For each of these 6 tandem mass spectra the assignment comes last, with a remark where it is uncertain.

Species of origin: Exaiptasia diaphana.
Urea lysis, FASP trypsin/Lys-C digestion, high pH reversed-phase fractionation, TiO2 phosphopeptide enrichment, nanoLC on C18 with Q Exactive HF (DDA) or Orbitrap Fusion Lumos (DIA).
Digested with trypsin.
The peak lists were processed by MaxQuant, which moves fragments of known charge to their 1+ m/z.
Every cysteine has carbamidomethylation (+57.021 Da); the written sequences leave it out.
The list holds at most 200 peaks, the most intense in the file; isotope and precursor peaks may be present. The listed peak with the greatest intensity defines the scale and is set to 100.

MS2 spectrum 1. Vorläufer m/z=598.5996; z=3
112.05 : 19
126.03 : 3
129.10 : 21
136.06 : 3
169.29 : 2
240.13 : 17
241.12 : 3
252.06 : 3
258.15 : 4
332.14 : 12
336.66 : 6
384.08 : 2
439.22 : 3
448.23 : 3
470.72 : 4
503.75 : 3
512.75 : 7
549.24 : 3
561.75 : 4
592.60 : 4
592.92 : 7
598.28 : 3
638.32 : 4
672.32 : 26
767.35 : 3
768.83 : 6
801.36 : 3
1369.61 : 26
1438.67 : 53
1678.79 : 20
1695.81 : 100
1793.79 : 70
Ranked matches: {"KEPS(ph)VDKEEPDKPSE": "90%"}
Formula: C72H117N18O33P; Calculated monoisotopic mass: 1792.7768 Da
Peak identities:
240.13  b2-H2O
241.12  b2-NH3
258.15  b2
332.14  y3
336.66  y6^2
448.23  b8-H3PO4^2
512.75  b9-H3PO4^2
592.60  p-H2O^3
592.92  p-NH3^3
638.32  b6-H3PO4
672.32  y6
768.83  y13^2
801.36  y7
1438.67  y13-H3PO4
1793.79  p

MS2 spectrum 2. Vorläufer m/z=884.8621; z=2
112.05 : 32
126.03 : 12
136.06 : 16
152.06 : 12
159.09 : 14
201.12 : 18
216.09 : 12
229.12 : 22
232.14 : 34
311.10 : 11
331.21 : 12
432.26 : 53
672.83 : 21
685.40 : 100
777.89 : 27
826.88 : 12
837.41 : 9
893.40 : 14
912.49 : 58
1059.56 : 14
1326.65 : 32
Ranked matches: {"VES(ph)SEFGST(ph)PGVTVGR": "25%", "VESS(ph)EFGST(ph)PGVTVGR": "25%", "VES(ph)SEFGS(ph)TPGVTVGR": "20%", "VESS(ph)EFGS(ph)TPGVTVGR": "15%"}
Too few site-determining ions to place the modification firmly.
Protein: Ubiquitin-like domain-containing protein (A0A913XP77)
Peak identities (best match):
201.12  a2
229.12  b2
232.14  y2
331.21  y3
432.26  y4
685.40  y7
912.49  y10-H3PO4
1059.56  y11-H3PO4

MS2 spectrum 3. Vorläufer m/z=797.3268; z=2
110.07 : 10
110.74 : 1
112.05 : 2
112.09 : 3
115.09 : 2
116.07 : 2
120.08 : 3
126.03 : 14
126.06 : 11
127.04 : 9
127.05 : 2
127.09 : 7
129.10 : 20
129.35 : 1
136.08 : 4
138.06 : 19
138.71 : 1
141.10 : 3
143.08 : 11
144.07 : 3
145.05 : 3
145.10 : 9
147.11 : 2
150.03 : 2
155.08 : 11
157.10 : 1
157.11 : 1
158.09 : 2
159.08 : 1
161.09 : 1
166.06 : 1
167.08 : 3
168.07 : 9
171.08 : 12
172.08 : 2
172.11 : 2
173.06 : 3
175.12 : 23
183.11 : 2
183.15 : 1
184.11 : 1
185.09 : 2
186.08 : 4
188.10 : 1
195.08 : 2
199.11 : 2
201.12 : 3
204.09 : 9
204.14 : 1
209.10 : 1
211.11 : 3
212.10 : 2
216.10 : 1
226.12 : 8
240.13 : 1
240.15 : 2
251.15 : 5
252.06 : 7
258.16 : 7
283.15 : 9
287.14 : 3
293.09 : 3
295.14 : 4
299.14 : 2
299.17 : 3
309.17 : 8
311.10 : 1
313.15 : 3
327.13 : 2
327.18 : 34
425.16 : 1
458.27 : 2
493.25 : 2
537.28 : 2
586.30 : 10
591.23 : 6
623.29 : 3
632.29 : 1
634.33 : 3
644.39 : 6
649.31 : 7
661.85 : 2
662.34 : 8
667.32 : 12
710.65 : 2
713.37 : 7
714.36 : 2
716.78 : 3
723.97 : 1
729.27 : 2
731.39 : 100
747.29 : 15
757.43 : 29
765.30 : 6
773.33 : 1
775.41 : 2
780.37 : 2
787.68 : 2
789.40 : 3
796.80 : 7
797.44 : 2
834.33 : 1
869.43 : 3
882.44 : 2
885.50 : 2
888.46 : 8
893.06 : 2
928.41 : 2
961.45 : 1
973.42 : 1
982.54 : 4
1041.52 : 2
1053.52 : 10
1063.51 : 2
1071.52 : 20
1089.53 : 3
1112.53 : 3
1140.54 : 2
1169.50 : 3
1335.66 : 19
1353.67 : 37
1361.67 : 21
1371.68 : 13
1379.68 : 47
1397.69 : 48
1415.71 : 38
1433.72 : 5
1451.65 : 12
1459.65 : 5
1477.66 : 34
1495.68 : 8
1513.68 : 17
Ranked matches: {"RTS(ph)PSSS(ph)PPGSAFR": "80%", "RTS(ph)PS(ph)SSPPGSAFR": "5%"}
Too few site-determining ions to place the modification firmly.
Protein: Uncharacterized protein (A0A913Y5T0)
Peak identities (best match):
112.09  imm(R-NH3)
120.08  imm(F)
157.11  y1-H2O
158.09  y1-NH3
175.12  y1
216.10  int. GSA
240.15  b2-H2O
258.16  b2
313.15  int. PGSA
327.18  b3-H3PO4
425.16  b3
537.28  y5
591.23  b5-H2O
634.33  y6
713.37  y7-H2O
714.36  y7-NH3
731.39  y7
765.30  b7-H3PO4
1071.52  y11-H3PO4
1169.50  y11

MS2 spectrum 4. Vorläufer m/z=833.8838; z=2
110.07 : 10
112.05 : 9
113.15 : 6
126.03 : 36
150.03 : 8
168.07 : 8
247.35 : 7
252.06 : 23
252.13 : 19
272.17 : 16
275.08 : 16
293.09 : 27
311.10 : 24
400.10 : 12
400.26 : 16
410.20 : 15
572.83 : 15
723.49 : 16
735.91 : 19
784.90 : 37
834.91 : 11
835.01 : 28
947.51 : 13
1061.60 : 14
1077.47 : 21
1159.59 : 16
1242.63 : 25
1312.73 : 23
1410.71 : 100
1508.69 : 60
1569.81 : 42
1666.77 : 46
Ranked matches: {"SAPAT(ph)PDGS(ph)PIIKPR": "75%", "S(ph)APATPDGS(ph)PIIKPR": "25%"}
Too few site-determining ions to place the modification firmly.
Peak identities (best match):
272.17  y2
400.26  y3
410.20  b5-H3PO4
723.49  y6
784.90  p-H3PO4^2
947.51  y8
1061.60  y10-H3PO4
1159.59  y10
1242.63  y11-H3PO4
1410.71  y13-H3PO4
1508.69  y13
1666.77  p

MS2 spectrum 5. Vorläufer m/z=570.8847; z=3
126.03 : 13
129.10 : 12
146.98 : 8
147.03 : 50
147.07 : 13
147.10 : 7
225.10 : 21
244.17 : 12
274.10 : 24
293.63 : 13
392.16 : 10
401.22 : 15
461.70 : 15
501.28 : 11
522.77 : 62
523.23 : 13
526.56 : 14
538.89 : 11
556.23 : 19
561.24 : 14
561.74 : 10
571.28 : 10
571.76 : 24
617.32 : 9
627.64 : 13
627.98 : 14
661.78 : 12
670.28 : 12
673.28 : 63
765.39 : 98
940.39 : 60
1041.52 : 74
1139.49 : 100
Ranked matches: {"SHSHHSPPDELDGS(ph)E": "90%"}
Formula: C66H96N21O31P; Calculated monoisotopic mass: 1709.6319 Da; Protein: C2H2-type domain-containing protein (A0A913WPC2)
Peak identities:
225.10  b2
274.10  y3-H3PO4
293.63  b5^2
556.23  b10^2
670.28  b12^2
673.28  b6
940.39  y9-H3PO4

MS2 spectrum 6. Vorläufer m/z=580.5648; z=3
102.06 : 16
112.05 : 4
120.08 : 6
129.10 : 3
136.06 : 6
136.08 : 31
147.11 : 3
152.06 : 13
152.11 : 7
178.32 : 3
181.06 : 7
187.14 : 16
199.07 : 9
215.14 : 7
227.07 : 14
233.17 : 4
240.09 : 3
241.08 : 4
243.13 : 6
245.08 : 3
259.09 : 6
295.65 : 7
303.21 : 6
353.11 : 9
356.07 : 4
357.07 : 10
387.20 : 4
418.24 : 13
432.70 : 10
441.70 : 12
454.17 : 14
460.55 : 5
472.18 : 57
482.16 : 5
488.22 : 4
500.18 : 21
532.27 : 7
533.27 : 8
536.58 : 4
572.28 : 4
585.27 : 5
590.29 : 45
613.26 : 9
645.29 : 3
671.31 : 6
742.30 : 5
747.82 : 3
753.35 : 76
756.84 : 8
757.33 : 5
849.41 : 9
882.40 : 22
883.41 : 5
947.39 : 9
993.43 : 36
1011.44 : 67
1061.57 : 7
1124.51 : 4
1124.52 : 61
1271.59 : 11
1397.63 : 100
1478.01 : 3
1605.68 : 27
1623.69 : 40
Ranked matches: {"EDGS(ph)FIEEYGDDRK": "99%"}
Formula: C70H103N18O32P; Calculated monoisotopic mass: 1738.6723 Da; Protein: Neuroglian-like (A0A913YNL4)
Peak identities:
102.06  a1
120.08  imm(F)
129.10  y1-H2O
136.08  imm(Y)
147.11  y1
152.11  y2^2
215.14  int. IE-CO
227.07  b2-H2O
241.08  int. EE-H2O
243.13  int. IE
245.08  b2
259.09  int. EE
295.65  y5^2
303.21  y2
418.24  y3
432.70  y7-H2O^2
441.70  y7^2
533.27  y4
572.28  y5-H2O
590.29  y5
753.35  y6
756.84  y13-H3PO4^2
882.40  y7
993.43  y8-H2O
1011.44  y8
1124.52  y9
1271.59  y10
1397.63  y12-H3PO4